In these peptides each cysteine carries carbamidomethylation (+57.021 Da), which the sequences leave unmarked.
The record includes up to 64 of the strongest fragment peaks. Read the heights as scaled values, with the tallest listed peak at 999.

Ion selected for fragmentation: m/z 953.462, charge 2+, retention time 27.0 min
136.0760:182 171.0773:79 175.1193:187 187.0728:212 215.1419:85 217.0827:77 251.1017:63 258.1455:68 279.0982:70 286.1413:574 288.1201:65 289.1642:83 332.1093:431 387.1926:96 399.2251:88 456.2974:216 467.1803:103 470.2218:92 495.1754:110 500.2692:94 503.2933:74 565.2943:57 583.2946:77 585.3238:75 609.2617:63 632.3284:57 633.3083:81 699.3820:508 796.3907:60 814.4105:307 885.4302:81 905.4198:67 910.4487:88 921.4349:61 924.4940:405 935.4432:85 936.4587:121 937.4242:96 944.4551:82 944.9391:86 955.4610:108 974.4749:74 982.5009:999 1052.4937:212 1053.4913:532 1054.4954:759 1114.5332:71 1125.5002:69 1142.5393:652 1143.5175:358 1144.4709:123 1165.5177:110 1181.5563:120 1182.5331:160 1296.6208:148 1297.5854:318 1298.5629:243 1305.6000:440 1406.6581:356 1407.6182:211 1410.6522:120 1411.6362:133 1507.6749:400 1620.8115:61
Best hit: GEVITTYCPAN(+0.98)NEPIAR
Posterior probability: 98%
Modifications: deamidation on N11
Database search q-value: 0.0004
Protein match: Alpha-aminoadipic semialdehyde dehydrogenase (ALDH7A1, P49419)
Location: 63-79
Taxon: Homo sapiens
Precursor neutral mass: 1904.909 Da
Order not fixed by the main ion series: G1-E2, N12-E13, P14-A16
Explained peaks:
m/z 982.5009: y9
m/z 1142.5393: y10
m/z 286.1413: b3
m/z 699.3820: y6
m/z 1305.6000: y11
m/z 1507.6749: y13
m/z 1406.6581: y12
m/z 814.4105: y7
m/z 456.2974: y4
m/z 187.0728: b2
m/z 175.1193: y1
m/z 136.0760: imm Y
m/z 500.2692: b5
m/z 399.2251: b4
m/z 944.9391: parent-NH3++
m/z 215.1419: internal IT
m/z 944.4551: parent-H2O++
m/z 885.4302: y8
m/z 1125.5002: y10-NH3
m/z 258.1455: a3
m/z 796.3907: y7-H2O

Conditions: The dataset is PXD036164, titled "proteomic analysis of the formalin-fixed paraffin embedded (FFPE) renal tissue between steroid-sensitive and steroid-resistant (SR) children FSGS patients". The specimen is from Homo sapiens. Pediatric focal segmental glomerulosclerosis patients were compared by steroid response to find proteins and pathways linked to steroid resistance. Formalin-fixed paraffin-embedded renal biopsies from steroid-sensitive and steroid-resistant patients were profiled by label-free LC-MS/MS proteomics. Recorded for this sample: material: kidney biopsy, formalin-fixed paraffin-embedded; clinical group: focal segmental glomerulosclerosis (children). Cleavage enzyme: trypsin. Spectra were acquired by HCD fragmentation; the instrument was Q Exactive HF.